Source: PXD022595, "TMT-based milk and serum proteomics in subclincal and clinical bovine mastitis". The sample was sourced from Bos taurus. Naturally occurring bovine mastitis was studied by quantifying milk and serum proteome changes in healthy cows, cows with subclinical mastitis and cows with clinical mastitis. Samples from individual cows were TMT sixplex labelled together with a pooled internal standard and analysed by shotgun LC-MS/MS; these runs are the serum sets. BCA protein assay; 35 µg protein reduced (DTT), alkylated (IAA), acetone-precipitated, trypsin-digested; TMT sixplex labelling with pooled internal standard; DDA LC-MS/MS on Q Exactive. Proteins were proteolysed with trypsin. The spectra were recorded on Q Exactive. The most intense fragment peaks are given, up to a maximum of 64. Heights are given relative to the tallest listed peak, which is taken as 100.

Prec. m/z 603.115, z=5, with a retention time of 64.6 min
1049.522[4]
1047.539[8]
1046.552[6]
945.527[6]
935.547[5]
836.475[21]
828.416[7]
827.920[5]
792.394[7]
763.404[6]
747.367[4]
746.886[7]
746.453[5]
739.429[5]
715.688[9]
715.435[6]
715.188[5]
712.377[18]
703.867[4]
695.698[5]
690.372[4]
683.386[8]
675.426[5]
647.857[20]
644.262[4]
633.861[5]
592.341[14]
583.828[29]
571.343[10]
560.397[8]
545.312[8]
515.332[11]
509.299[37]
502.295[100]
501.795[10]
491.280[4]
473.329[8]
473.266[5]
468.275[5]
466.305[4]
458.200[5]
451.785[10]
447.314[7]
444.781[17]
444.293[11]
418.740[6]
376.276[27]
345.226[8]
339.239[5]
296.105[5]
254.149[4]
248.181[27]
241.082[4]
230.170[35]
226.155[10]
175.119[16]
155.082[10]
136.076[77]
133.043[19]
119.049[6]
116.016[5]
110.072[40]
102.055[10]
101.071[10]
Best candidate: [+229.1629]-K[+229.1629]SVDNYQEC[+57.0215]YLAM[+15.9949]VPSHAVVAR (strong)
Mods: a TMT 6/10/11-plex tag on the N-terminus, a TMT 6/10/11-plex tag on K1, carbamidomethylation on C9 and oxidation on M13; Elemental formula: C126[13C]8H213N33[15N]2O39S2; Theoretical neutral mass: 3010.5410 Da; Backbone bonds with an ion: 10 of 21; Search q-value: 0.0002; Stretches of unproven order: K1-D4, Y6-Y10, L11-M13, S16-H17, V20-A21
Identified fragments: 101.071 [Q immonium], 102.055 [E immonium], 110.072 [H immonium], 133.043 [C(cam) immonium], 136.076 [Y immonium], 175.119 [y1], 230.170 [whole tag], 345.226 [y3], 418.740 [y8(2+)], 444.293 [y4], 444.781 [b4(2+)], 468.275 [y9(2+)], 501.795 [b5(2+)], 515.332 [y5], 633.861 [y12(2+)], 739.429 [y7], 836.475 [y8], 935.547 [y9]